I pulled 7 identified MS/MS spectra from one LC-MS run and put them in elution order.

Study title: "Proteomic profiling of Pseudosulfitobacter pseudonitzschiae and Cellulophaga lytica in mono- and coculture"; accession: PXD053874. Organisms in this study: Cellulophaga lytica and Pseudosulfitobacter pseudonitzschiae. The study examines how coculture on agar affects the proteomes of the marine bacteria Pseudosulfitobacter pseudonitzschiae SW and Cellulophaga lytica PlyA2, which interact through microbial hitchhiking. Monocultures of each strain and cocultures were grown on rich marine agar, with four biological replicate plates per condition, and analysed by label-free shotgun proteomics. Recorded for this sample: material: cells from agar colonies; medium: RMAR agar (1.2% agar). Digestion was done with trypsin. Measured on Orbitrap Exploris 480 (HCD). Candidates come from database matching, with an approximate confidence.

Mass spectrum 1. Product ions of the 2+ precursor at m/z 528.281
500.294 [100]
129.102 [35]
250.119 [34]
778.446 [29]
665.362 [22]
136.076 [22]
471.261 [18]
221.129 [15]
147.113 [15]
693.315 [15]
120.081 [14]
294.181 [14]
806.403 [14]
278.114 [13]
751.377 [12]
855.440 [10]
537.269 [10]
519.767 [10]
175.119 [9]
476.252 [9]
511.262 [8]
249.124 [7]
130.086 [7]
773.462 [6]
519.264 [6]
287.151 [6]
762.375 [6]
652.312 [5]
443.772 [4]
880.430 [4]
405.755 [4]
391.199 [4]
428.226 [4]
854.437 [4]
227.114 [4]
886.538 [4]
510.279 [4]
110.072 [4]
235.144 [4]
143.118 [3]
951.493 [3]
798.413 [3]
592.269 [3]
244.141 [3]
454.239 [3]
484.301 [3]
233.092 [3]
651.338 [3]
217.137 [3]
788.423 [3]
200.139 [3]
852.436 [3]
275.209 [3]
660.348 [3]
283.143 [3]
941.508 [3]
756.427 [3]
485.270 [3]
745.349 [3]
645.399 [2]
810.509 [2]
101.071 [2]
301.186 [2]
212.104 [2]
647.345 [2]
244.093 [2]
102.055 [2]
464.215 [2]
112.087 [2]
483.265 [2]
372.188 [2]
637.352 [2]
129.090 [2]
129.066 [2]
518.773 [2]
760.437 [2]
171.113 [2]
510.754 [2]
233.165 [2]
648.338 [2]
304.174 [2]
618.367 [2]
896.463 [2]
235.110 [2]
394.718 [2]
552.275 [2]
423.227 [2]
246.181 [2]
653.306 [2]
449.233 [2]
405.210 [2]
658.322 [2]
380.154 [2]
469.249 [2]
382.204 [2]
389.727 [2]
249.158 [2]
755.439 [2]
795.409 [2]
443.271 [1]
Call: NYIKNEFK
Estimated confidence: 0.99
Share of listed intensity explained: 42%
From protein: histidine kinase (Celly_2353, F0RGW8)
Matched peaks: 102.06 = immonium E; 120.08 = immonium F; 129.10 = y1-H2O+; 130.09 = y1-NH3+; 136.08 = immonium Y; 147.11 = y1+; 250.12 = a2+; 278.11 = b2+; 294.18 = y2+; 372.19 = internal KNE; 389.73 = y6++; 391.20 = b3+; 405.21 = y3-H2O+; 423.23 = y3+; 471.26 = y7++; 485.27 = internal IKNE; 519.77 = precursor-NH3++; 537.27 = y4+; 647.35 = y5-H2O+; 648.34 = y5-NH3+; 665.36 = y5+; 745.35 = b6-NH3+; 760.44 = y6-H2O+; 762.38 = b6+; 778.45 = y6+; 941.51 = y7+

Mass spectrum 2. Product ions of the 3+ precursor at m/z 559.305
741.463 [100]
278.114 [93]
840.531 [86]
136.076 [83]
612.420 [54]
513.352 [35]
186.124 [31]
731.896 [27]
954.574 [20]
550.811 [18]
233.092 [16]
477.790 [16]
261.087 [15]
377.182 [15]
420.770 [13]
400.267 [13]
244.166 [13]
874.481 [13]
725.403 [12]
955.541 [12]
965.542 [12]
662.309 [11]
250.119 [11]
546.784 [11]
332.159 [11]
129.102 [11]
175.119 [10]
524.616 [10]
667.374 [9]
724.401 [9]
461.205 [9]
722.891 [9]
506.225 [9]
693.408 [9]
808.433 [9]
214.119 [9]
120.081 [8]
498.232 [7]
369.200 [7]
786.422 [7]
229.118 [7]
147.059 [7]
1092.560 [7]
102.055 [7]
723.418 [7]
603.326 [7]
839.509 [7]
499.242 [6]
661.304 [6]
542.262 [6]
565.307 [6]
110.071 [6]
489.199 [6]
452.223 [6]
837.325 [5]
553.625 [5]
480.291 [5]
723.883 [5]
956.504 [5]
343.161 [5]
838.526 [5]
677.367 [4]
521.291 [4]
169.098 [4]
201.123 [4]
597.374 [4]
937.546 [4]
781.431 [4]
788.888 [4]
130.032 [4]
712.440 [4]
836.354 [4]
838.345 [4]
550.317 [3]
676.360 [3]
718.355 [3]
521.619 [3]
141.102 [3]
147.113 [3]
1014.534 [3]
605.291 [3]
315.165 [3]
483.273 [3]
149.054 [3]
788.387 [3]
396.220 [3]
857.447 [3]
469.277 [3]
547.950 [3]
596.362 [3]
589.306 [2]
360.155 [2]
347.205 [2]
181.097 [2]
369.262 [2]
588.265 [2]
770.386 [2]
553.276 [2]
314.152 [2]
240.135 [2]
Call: NVEKLHFDKINYR
Estimated confidence: 0.99
Share of listed intensity explained: 25%
From protein: Phosphoribosylamine--glycine ligase (purD, F0RHE9)
Matched peaks: 102.06 = immonium E; 110.07 = immonium H; 120.08 = immonium F; 136.08 = immonium Y; 175.12 = y1+; 186.12 = a2+; 214.12 = b2+; 315.17 = a3+; 343.16 = b3+; 347.21 = y5++; 452.22 = y3+; 521.29 = y12+++; 546.78 = y8++; 553.63 = precursor-NH3+++; 565.31 = y4+; 603.33 = y9++; 667.37 = y10++; 693.41 = y5+; 722.89 = y11-H2O++; 731.90 = y11++; 781.43 = y12++; 808.43 = y6+; 1092.56 = y8+
Apparently also in the isolation window: YNVEVLRPK (2+), giving 147.11 = y1+; 244.17 = y2+; 278.11 = b2+; 377.18 = b3+; 400.27 = y3+; 506.23 = b4+; 513.35 = y4+; 605.29 = b5+; 612.42 = y5+; 741.46 = y6+; 840.53 = y7+; 874.48 = b7+; 954.57 = y8+

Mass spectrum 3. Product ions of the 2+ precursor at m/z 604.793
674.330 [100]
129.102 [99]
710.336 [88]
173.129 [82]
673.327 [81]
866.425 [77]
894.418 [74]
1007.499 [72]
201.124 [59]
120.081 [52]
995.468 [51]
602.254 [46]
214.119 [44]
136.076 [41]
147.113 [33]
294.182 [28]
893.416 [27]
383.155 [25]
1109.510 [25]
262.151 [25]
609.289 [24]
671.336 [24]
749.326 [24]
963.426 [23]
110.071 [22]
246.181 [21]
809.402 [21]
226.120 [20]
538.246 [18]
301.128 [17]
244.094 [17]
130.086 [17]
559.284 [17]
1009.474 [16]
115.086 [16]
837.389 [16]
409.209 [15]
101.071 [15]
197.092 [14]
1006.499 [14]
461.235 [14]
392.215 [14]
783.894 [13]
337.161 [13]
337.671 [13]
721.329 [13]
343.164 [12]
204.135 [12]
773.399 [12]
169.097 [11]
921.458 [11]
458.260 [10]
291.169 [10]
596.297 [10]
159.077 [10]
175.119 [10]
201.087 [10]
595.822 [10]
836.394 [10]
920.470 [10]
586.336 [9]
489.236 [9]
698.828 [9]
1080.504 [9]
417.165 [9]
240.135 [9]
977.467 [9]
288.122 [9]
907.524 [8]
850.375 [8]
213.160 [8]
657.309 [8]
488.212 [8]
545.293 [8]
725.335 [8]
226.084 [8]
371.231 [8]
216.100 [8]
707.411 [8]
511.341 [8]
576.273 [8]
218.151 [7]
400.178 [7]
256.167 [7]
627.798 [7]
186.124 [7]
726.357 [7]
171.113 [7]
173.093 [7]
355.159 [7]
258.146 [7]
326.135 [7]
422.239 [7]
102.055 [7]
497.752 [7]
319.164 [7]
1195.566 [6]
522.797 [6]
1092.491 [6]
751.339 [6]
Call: VNEGVTAEDFK
Estimated confidence: 0.99
Share of listed intensity explained: 36%
From protein: Processing peptidase (Celly_1022, F0RE89)
Matched peaks: 102.06 = immonium E; 120.08 = immonium F; 129.10 = y1-H2O+; 130.09 = y1-NH3+; 147.11 = y1+; 186.12 = a2+; 197.09 = b2-NH3+; 214.12 = b2+; 240.14 = internal GVT-H2O; 258.15 = internal GVT; 294.18 = y2+; 326.14 = b3-NH3+; 343.16 = b3+; 383.16 = b4-NH3+; 400.18 = b4+; 409.21 = y3+; 489.24 = y9-H2O++; 538.25 = y4+; 609.29 = y5+; 671.34 = b7+; 710.34 = y6+; 809.40 = y7+; 866.43 = y8+; 995.47 = y9+; 1092.49 = y10-NH3+; 1109.51 = y10+
Apparently also in the isolation window: TVLGYPAQDSR (2+), giving 175.12 = y1+; 201.12 = b2+; 262.15 = y2+; 371.23 = b4+; 576.27 = y5+; 673.33 = y6+; 836.39 = y7+; 893.42 = y8+; 1006.50 = y9+

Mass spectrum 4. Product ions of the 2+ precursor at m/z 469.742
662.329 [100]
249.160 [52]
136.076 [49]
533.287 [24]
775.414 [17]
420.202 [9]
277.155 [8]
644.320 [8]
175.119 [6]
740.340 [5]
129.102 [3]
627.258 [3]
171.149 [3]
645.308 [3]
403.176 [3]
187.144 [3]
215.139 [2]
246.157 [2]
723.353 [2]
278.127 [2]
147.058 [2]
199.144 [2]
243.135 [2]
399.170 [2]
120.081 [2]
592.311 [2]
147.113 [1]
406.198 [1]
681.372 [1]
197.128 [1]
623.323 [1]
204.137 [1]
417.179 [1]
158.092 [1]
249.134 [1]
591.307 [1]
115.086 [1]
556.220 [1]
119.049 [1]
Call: YIELC[+71.0371]AR
Estimated confidence: 0.90
From protein: UDP-glucose 6-dehydrogenase (Celly_1354, F0RHE0)
Matched peaks: 136.08 = immonium Y; 158.09 = y1-NH3+; 175.12 = y1+; 215.14 = internal IE-CO; 243.14 = internal IE; 246.16 = y2+; 249.16 = a2+; 277.16 = b2+; 399.17 = internal ELC[+71.0371]-H2O; 403.18 = y3-NH3+; 406.20 = b3+; 417.18 = internal ELC[+71.0371]; 420.20 = y3+; 533.29 = y4+; 644.32 = y5-H2O+; 645.31 = y5-NH3+; 662.33 = y5+; 775.41 = y6+

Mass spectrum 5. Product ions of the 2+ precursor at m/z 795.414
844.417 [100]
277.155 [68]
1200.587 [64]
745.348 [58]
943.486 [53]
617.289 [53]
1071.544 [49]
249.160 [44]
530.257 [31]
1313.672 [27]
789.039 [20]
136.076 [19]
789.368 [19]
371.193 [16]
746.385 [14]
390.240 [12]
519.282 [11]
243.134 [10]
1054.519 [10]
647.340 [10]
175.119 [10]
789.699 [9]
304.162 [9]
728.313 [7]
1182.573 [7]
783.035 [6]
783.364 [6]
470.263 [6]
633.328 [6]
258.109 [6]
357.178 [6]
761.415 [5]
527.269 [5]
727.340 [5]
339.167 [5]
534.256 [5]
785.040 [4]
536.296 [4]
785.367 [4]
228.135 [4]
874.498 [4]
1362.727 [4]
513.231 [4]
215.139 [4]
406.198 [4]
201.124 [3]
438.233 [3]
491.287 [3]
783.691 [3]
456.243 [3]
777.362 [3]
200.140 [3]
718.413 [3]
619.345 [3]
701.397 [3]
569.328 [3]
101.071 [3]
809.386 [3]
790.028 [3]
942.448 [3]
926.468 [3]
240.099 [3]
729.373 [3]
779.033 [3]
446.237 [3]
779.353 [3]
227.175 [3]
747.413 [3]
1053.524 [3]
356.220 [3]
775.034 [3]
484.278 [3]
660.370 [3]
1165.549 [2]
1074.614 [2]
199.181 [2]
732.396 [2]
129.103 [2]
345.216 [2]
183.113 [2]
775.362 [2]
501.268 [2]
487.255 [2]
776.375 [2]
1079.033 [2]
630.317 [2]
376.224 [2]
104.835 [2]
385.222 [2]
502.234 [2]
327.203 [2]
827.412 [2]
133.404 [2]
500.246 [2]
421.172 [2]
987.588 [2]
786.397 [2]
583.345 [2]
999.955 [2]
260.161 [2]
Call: YLIEQVVQSPEER
Estimated confidence: 0.99
Share of listed intensity explained: 77%
From protein: Probable malate:quinone oxidoreductase (mqo, F0RFI2)
Matched peaks: 101.07 = immonium Q; 136.08 = immonium Y; 175.12 = y1+; 199.18 = internal LI-CO; 200.14 = internal QV-CO; 215.14 = internal IE-CO; 227.18 = internal LI; 228.14 = internal QV; 240.10 = internal EQ-H2O; 243.13 = internal IE; 249.16 = a2+; 258.11 = internal EQ; 277.16 = b2+; 304.16 = y2+; 327.20 = internal QVV; 339.17 = internal EQV-H2O; 356.22 = internal LIE; 357.18 = internal EQV; 371.19 = internal IEQ; 390.24 = b3+; 456.24 = internal EQVV; 470.26 = internal IEQV; 484.28 = internal LIEQ; 491.29 = a4+; 501.27 = b4-H2O+; 513.23 = y4-NH3+; 519.28 = b4+; 527.27 = y9-H2O++; 530.26 = y4+; 617.29 = y5+; 619.35 = a5+; 630.32 = b5-NH3+; 647.34 = b5+; 727.34 = y6-H2O+; 745.35 = y6+; 844.42 = y7+; 943.49 = y8+; 1053.52 = y9-H2O+; 1054.52 = y9-NH3+; 1071.54 = y9+; 1182.57 = y10-H2O+; 1200.59 = y10+; 1313.67 = y11+

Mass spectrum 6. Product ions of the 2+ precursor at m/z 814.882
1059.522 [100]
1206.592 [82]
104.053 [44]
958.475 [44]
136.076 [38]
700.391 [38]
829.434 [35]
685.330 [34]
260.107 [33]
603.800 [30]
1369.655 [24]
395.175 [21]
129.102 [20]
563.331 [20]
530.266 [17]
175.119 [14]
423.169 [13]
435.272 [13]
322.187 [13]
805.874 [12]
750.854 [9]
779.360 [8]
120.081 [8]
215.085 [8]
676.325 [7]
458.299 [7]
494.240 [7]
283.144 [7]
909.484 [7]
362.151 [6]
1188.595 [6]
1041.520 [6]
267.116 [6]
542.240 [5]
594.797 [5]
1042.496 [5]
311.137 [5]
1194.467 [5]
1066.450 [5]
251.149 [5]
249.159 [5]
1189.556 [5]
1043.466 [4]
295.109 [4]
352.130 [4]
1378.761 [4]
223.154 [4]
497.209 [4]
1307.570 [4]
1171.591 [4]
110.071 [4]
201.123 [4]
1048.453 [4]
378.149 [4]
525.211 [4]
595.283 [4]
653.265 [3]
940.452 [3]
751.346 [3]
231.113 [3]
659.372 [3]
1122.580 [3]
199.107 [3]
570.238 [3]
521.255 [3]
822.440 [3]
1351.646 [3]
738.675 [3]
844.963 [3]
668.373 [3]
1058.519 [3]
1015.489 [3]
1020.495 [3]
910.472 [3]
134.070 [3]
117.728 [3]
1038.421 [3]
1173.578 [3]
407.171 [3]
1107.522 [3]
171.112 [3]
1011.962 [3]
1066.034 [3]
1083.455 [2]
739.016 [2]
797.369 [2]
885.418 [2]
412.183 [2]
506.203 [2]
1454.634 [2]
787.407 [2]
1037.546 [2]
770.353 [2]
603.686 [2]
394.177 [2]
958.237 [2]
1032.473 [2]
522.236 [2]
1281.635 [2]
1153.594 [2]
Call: AGMYFTEEHQLFR
Estimated confidence: 0.99
Share of listed intensity explained: 77%
From protein: Isovaleryl-CoA dehydrogenase (Celly_0535, F0RA41)
Matched peaks: 104.05 = immonium M; 110.07 = immonium H; 120.08 = immonium F; 136.08 = immonium Y; 175.12 = y1+; 260.11 = b3+; 267.12 = internal MY-CO; 283.14 = internal YF-CO; 295.11 = internal MY; 311.14 = internal YF; 322.19 = y2+; 352.13 = internal GMY; 395.18 = a4+; 423.17 = b4+; 435.27 = y3+; 521.26 = y8-H2O++; 530.27 = y8++; 542.24 = a5+; 563.33 = y4+; 570.24 = b5+; 594.80 = y9-H2O++; 595.28 = y9-NH3++; 603.80 = y9++; 676.33 = y10-H2O++; 685.33 = y10++; 700.39 = y5+; 750.85 = y11++; 770.35 = y12-H2O++; 779.36 = y12++; 805.87 = precursor-H2O++; 829.43 = y6+; 958.48 = y7+; 1041.52 = y8-H2O+; 1042.50 = y8-NH3+; 1059.52 = y8+; 1189.56 = y9-NH3+; 1206.59 = y9+; 1307.57 = b11+; 1351.65 = y10-H2O+; 1369.66 = y10+; 1454.63 = b12+

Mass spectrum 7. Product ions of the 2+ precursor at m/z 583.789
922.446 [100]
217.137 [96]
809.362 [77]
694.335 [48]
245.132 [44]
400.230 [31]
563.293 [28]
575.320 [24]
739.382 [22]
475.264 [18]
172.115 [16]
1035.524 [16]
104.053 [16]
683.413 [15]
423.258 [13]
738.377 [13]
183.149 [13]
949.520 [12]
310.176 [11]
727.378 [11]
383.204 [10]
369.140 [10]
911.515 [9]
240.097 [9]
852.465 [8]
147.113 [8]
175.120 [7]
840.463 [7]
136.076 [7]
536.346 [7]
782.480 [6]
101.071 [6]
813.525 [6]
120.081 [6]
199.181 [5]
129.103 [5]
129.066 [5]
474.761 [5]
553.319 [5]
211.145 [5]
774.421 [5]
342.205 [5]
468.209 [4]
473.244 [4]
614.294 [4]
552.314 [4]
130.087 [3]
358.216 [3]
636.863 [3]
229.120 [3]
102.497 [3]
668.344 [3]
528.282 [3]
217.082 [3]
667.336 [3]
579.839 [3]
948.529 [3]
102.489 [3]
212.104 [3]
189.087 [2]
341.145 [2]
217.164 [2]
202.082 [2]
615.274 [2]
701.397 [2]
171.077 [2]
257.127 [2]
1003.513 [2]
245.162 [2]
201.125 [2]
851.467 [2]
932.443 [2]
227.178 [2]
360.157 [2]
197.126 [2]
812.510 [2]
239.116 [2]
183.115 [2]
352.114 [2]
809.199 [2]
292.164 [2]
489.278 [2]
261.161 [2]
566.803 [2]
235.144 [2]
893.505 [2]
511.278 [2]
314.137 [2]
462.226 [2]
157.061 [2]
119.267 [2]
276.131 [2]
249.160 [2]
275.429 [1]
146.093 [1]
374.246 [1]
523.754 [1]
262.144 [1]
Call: MLLDMYPQR
Estimated confidence: 0.99
Share of listed intensity explained: 56%
From protein: Nitroreductase (Celly_2843, F0RBL0)
Matched peaks: 101.07 = immonium Q; 104.05 = immonium M; 136.08 = immonium Y; 175.12 = y1+; 201.13 = internal LD-CO; 217.14 = a2+; 229.12 = internal LD; 245.13 = b2+; 342.21 = internal LLD; 358.22 = b3+; 360.16 = internal LDM; 383.20 = y3-NH3+; 400.23 = y3+; 473.24 = b4+; 563.29 = y4+; 694.34 = y5+; 809.36 = y6+; 922.45 = y7+; 1035.52 = y8+
Apparently also in the isolation window: QQEVFILYK (2+), giving 147.11 = y1+; 257.13 = b2+; 310.18 = y2+; 423.26 = y3+; 536.35 = y4+; 683.41 = y5+; 782.48 = y6+